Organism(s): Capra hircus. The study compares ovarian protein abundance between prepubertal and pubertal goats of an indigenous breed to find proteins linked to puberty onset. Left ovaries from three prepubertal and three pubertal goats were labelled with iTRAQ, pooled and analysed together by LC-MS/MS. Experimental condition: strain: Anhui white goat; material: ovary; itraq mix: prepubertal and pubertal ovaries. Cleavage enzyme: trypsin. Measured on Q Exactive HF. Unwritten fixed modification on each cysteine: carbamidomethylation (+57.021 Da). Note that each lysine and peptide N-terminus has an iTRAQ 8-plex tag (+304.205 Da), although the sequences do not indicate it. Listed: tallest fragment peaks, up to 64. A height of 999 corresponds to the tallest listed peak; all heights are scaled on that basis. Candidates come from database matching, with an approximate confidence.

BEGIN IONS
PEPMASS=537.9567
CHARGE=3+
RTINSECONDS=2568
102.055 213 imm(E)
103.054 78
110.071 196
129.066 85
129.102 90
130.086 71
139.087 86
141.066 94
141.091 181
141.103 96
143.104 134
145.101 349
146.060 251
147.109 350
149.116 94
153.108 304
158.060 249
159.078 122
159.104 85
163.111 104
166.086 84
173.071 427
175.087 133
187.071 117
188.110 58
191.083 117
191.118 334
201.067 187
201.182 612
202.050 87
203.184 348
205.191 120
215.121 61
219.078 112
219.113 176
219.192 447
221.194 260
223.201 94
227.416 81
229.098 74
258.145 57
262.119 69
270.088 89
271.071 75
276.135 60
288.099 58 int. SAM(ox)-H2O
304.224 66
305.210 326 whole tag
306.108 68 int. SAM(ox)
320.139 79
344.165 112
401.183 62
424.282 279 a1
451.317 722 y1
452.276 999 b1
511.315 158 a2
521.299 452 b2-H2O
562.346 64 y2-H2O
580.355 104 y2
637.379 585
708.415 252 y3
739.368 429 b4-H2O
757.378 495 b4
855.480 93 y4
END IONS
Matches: {"FSAM(ox)FQEK": "98%"}
PTMs: oxidation on M4 | Formula: C59[13C]14H114N16[15N]2O20S | Monoisotopic mass: 1610.8588 Da | Explained intensity: 36% | Cleavages seen: 5 of 7 | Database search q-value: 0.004 | Neutral mass: 1610.848 Da | Order taken from the database: S2-M4